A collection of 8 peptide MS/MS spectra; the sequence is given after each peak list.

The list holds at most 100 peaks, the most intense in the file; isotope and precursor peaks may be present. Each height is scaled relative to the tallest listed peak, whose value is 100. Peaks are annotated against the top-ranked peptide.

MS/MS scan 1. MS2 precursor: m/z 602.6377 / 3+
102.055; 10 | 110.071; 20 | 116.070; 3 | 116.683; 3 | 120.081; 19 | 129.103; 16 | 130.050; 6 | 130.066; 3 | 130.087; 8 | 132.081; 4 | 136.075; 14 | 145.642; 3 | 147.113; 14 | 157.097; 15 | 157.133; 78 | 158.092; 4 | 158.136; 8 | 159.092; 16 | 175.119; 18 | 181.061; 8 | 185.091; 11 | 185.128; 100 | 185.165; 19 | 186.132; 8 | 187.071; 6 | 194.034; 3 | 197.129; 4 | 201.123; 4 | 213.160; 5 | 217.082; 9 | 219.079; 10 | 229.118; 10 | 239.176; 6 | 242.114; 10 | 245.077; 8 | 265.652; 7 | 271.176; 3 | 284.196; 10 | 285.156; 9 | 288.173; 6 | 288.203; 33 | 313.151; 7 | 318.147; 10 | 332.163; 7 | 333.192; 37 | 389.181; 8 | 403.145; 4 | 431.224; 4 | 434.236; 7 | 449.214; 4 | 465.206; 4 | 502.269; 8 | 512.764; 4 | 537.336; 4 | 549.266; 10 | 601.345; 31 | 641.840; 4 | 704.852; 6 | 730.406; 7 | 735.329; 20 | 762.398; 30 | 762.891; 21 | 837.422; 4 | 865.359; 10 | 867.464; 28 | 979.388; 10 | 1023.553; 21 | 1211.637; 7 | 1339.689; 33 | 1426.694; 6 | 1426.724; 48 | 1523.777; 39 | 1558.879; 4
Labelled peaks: y1 (147.113), y2 (333.192), y4 (549.266), y6 (735.329), b2 (213.160), y1-H2O (129.103), y1-NH3 (130.087), b6-CH4SO (537.336), a2 (185.165), E immonium (102.055), W immonium (159.092)
Best match: VLGIM(+15.99)ALLDEGETDWK
Confidence: 90%

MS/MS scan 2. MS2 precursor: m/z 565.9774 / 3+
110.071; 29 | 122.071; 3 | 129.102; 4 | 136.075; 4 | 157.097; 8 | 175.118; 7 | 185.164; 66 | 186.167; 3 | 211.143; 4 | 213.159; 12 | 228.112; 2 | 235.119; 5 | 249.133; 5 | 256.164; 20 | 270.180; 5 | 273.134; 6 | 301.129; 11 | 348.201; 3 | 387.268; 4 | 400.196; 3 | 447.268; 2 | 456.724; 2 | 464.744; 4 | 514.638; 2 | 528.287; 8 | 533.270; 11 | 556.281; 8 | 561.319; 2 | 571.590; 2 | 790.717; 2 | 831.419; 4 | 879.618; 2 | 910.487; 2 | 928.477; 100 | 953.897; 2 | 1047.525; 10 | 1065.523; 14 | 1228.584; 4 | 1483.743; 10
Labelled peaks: y1 (175.118), y3 (387.268), y7 (831.419), y8 (928.477), y8 2+ (464.744), y9 (1065.523), y9 2+ (533.270), y10 (1228.584), y13 (1483.743), b2 (213.159), b3 (270.180), y8-H2O (910.487), y9-H2O (1047.525), a2 (185.164), internal-VG-CO (129.102), internal-VG (157.097), internal-HP (235.119), internal-VGV (256.164), internal-YH-CO (273.134), internal-YH (301.129), internal-VYH (400.196), H immonium (110.071), Y immonium (136.075), a2 13C (186.167)
Best match: IVGVVYHPSNNELVR
Confidence: 99%

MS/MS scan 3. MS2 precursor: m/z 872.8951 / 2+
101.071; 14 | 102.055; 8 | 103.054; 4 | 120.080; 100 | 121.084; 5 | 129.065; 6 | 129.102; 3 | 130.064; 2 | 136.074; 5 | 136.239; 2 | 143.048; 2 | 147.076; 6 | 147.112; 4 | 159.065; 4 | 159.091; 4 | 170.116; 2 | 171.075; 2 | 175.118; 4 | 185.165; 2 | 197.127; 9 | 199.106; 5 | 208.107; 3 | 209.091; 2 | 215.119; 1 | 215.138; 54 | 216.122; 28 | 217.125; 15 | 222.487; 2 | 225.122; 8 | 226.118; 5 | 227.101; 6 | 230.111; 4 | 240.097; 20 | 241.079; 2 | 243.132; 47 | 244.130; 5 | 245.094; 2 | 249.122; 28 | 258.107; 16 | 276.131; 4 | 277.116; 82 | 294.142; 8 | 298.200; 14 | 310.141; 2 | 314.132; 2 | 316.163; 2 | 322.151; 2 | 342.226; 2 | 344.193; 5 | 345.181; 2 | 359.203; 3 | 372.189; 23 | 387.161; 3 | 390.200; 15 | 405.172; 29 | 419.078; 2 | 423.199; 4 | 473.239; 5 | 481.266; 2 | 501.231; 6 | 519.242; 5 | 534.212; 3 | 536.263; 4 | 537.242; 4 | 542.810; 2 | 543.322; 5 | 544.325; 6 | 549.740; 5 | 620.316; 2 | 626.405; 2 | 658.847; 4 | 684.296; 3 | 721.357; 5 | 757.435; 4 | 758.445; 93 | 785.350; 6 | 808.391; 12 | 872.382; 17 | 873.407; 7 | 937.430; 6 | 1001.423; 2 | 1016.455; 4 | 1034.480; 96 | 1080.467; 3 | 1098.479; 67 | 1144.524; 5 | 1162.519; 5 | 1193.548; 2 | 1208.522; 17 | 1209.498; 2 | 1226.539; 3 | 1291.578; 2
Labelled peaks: y1 (175.118), y2 (322.151), y3 (423.199), y4 (537.242), y6 (785.350), y8 (1001.423), y9 (1098.479), y9 2+ (549.740), y10 (1226.539), b2 (243.132), b3 (390.200), b4 (519.242), y3-CH4SO (359.203), y6-CH4SO (721.357), y7-CH4SO (808.391), y8-CH4SO (937.430), y9-CH4SO (1034.480), y9-H2O (1080.467), y10-H2O (1208.522), y10-NH3 (1209.498), y11-CH4SO (1291.578), b2-H2O (225.122), b3-H2O (372.189), b4-H2O (501.231), a1 (102.055), a2 (215.138), internal-PES (314.132), internal-FEQ-H2O (387.161), internal-FEQ (405.172), Q immonium (101.071), F immonium (120.080), F immonium 13C (121.084)
Best match: EIFEQPESTFNTM(+15.99)R
Confidence: 99%

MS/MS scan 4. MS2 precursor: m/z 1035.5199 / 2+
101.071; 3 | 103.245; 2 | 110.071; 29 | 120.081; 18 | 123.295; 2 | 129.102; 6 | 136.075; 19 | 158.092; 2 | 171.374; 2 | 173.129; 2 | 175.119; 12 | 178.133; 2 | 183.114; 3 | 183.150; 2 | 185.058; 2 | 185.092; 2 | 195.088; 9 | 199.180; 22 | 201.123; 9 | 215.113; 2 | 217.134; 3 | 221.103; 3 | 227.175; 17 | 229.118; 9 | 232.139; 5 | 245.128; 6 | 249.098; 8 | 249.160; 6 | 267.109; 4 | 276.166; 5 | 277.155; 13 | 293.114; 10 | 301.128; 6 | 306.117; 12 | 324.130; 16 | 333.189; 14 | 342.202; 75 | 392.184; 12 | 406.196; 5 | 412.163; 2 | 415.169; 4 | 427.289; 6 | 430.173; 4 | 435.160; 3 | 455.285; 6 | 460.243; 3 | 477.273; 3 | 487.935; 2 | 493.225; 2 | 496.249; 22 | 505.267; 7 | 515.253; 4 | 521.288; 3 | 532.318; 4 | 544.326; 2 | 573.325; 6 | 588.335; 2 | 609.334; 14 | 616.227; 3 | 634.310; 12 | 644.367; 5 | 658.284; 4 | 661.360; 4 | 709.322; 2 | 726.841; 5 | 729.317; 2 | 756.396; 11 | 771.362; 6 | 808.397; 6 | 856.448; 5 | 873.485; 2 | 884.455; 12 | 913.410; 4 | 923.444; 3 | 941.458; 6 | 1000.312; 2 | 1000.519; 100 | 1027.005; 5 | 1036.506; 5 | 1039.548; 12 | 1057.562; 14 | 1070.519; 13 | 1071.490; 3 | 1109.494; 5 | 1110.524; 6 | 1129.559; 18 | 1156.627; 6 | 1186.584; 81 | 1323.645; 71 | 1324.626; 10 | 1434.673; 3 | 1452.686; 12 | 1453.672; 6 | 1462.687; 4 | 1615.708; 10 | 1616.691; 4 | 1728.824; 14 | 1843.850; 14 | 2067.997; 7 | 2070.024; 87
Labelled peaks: y1 (175.119), y2 (232.139), y3 (333.189), y4 (496.249), y5 (609.334), y6 (756.396), y8 (1000.519), y9 (1129.559), y10 (1186.584), y11 (1323.645), y12 (1452.686), y12 2+ (726.841), y14 (1728.824), y15 (1843.850), b2 (227.175), b3 (342.202), b4 (455.285), b7 (884.455), b8 (941.458), b9 (1070.519), y1-NH3 (158.092), y2-NH3 (215.113), y12-H2O (1434.673), y15-H2O 2+ (913.410), b8-H2O (923.444), a2 (199.180), a4 (427.289), a7 (856.448), p-NH3 2+ (1027.005), p (2070.024), internal-HG (195.088), internal-LD-CO (201.123), internal-PF-CO (217.134), internal-LD (229.118), internal-PF (245.128), internal-EH-H2O (249.098), internal-LY-CO (249.160), internal-EH (267.109), internal-LY (277.155), internal-YE (293.114), internal-EHG-H2O (306.117), internal-EHG (324.130), internal-LYE (406.196), internal-YEH-H2O (412.163), internal-YEH (430.173), internal-LDLY (505.267), H immonium (110.071), F immonium (120.081), Y immonium (136.075)
Best match: ILDLYEHGEPFFLYTGR
Confidence: 99%

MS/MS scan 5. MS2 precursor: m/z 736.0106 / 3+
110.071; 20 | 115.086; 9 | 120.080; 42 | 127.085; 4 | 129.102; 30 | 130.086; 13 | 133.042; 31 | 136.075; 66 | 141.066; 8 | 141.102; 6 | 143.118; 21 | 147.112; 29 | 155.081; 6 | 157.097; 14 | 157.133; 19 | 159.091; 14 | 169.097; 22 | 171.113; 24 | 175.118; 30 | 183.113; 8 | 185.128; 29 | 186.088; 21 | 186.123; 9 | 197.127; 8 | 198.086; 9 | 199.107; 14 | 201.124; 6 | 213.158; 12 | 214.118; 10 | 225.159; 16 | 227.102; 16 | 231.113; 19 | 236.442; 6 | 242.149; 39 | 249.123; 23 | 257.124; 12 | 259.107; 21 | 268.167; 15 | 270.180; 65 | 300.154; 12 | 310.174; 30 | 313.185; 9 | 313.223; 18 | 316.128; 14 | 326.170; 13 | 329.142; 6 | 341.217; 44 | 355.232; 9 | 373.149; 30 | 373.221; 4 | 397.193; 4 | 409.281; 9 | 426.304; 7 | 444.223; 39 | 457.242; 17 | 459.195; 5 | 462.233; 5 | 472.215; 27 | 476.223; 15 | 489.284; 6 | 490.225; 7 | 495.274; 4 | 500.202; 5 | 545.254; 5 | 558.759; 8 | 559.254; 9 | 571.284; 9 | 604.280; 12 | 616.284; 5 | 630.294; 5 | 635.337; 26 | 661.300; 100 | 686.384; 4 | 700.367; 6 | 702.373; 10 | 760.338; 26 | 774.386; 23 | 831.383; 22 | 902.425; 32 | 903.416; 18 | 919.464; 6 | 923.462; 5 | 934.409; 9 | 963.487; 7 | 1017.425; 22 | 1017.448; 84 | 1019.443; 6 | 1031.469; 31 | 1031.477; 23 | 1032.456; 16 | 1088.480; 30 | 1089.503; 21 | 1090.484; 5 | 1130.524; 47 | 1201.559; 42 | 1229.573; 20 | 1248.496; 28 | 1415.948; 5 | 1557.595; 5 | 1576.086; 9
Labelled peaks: y1 (175.118), y3 (476.223), y4 (604.280), y5 (661.300), y6 (774.386), y7 (934.409), y8 (1031.469), y9 (1088.480), y10 (1248.496), b5 (490.225), b7 (702.373), y3-NH3 (459.195), b2-H2O (259.107), b3-H2O (316.128), b4-H2O (373.149), b5-H2O (472.215), b6-H2O (571.284), a2 (249.123), a5 (462.233), internal-GGV (214.118), internal-ANA (257.124), internal-GGVV (313.185), F immonium (120.080), C(cam) immonium (133.042), W immonium (159.091)
Best match: EFGGVVLANAC(+57.02)GPC(+57.02)IGQWDR
Confidence: 99%

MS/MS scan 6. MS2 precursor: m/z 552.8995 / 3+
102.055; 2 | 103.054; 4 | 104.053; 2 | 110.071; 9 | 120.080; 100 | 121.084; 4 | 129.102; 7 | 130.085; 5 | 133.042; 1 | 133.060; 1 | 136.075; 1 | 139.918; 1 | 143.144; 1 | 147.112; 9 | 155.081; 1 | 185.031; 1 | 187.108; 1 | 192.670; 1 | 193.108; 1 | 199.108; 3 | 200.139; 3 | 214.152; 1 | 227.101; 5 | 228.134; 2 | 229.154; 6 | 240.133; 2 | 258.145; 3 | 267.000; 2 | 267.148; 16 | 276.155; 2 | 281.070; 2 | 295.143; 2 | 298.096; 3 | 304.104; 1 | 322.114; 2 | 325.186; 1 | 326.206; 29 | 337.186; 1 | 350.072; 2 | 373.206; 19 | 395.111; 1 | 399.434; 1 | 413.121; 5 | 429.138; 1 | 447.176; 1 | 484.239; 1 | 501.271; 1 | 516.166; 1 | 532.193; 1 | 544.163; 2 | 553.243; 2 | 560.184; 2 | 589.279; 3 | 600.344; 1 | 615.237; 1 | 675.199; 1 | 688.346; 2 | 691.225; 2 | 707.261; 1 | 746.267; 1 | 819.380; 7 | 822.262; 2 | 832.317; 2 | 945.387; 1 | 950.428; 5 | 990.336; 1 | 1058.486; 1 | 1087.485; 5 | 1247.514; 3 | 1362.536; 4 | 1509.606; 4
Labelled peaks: y1 (147.112), y2 (276.155), y3 (373.206), y3 2+ (187.108), y5 (589.279), y6 (688.346), y7 (819.380), y8 (950.428), y9 (1087.485), y10 (1247.514), y11 (1362.536), y12 (1509.606), b2 (295.143), b5 (707.261), y1-H2O (129.102), y1-NH3 (130.085), y2-H2O (258.145), y4-H2O (484.239), a2 (267.148), internal-EP-CO (199.108), internal-EP (227.101), internal-C(+57.02)H (298.096), internal-DC(+57.02)H (413.121), internal-DC(+57.02)HM (544.163), E immonium (102.055), M immonium (104.053), H immonium (110.071), F immonium (120.080), C(cam) immonium (133.042), F immonium 13C (121.084)
Best match: FFDC(+57.02)HMMVSEPEK
Confidence: 99%

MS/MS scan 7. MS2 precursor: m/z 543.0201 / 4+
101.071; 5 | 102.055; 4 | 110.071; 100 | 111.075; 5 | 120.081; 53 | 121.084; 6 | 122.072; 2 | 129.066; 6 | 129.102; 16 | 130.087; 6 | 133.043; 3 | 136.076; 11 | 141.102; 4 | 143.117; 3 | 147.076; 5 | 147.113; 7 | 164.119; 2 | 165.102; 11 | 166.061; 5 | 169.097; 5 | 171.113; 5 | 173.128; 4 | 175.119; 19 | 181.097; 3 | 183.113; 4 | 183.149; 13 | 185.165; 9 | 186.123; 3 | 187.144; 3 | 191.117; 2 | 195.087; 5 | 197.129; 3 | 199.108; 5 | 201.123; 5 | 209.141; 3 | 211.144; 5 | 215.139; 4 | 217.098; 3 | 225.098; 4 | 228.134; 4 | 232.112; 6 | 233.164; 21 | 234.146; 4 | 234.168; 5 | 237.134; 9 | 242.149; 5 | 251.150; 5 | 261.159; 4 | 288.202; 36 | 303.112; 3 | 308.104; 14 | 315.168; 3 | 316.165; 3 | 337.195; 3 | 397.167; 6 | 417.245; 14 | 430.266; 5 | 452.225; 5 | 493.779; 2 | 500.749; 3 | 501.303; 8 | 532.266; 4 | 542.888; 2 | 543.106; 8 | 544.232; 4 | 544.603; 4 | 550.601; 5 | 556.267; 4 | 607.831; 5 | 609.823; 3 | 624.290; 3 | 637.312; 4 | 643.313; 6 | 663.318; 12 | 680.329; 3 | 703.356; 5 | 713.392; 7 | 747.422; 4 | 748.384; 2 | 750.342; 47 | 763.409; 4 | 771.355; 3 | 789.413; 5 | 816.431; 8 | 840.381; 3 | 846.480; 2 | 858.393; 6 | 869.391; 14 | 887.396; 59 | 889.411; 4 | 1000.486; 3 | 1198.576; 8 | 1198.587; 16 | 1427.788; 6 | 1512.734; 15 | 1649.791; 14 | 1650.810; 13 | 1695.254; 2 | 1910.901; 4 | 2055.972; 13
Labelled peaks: y1 (175.119), y2 (288.202), y3 (417.245), y4 (532.266), y5 (663.318), y6 (750.342), y7 (887.396), y8 (1000.486), y8 2+ (500.749), y10 (1198.587), y11 2+ (643.313), y14 (1512.734), y15 (1649.791), y15 3+ (550.601), y18 (2055.972), b2 (261.159), b7 (771.355), y7-H2O (869.391), a2 (233.164), internal-GL-CO (143.117), internal-GL (171.113), internal-LS-CO (173.128), internal-PT-H2O (181.097), internal-LS-H2O (183.113), internal-TL-CO (187.144), internal-HG (195.087), internal-TL-H2O (197.129), internal-PT (199.108), internal-LS (201.123), internal-VH-CO (209.141), internal-TL (215.139), internal-HS (225.098), internal-GGL (228.134), internal-VH (237.134), internal-LH (251.150), internal-FC(+57.02) (308.104), internal-GGLS (315.168), internal-C(+57.02)VH (397.167), internal-FC(+57.02)VH (544.232), E immonium (102.055), H immonium (110.071), F immonium (120.081), C(cam) immonium (133.043), H immonium 13C (111.075), F immonium 13C (121.084), a2 13C (234.168)
Best match: IFC(+57.02)VHGGLSPTLHSMDEIR
Confidence: 99%

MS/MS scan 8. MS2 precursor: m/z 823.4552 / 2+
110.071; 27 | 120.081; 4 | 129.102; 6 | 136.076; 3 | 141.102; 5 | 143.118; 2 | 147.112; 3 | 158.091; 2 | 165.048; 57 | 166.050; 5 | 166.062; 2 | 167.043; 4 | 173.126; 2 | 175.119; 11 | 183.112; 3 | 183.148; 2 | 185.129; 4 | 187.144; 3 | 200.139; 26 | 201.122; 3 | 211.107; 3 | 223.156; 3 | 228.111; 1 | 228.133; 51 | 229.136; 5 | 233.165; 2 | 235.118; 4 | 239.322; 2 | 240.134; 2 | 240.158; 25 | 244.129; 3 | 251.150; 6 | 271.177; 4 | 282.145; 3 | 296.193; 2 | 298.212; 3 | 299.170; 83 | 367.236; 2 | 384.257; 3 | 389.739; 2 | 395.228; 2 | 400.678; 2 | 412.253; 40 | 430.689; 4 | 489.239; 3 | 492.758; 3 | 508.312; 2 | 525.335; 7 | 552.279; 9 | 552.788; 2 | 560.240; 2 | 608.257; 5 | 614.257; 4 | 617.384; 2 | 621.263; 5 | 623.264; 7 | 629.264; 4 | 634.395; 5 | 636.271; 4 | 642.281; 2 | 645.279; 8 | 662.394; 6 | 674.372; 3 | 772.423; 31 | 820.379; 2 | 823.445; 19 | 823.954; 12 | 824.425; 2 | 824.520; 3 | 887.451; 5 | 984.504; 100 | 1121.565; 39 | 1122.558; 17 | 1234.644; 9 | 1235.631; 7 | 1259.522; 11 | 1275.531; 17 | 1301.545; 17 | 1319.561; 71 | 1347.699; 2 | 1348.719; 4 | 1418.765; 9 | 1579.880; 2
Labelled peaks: y1 (175.119), y5 (489.239), y8 (772.423), y9 (887.451), y10 (984.504), y10 2+ (492.758), y11 (1121.565), y12 (1234.644), y13 2+ (674.372), y14 (1418.765), b2 (228.133), b3 (299.170), b4 (412.253), b5 (525.335), b6 (662.394), y1-NH3 (158.091), y11-H2O 2+ (552.279), b2-NH3 (211.107), b3-NH3 (282.145), b4-NH3 (395.228), b5-NH3 (508.312), a2 (200.139), a3 (271.177), a4 (384.257), p 2+ (823.445), internal-IA (185.129), internal-IH-CO (223.156), internal-HP (235.118), internal-IH (251.150), internal-IAI (298.212), H immonium (110.071), b2 13C (229.136), p 2+ 13C (823.954), y11 13C (1122.558)
Best match: NIAIIHPDLGIGGAER
Confidence: 99%

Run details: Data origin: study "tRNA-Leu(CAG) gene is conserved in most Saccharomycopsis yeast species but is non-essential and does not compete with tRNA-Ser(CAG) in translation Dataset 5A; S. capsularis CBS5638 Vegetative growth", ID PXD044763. The sample comes from Saccharomycopsis capsularis. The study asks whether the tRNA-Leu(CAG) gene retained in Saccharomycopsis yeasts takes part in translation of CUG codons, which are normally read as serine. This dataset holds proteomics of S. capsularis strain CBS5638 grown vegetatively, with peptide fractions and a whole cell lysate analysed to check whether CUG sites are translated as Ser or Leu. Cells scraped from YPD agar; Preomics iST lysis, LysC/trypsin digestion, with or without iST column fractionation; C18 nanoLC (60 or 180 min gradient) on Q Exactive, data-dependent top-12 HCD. Enzymatic digestion was performed using trypsin. Instrument = Q Exactive. The software merged each recognised isotope cluster into one peak at charge 1.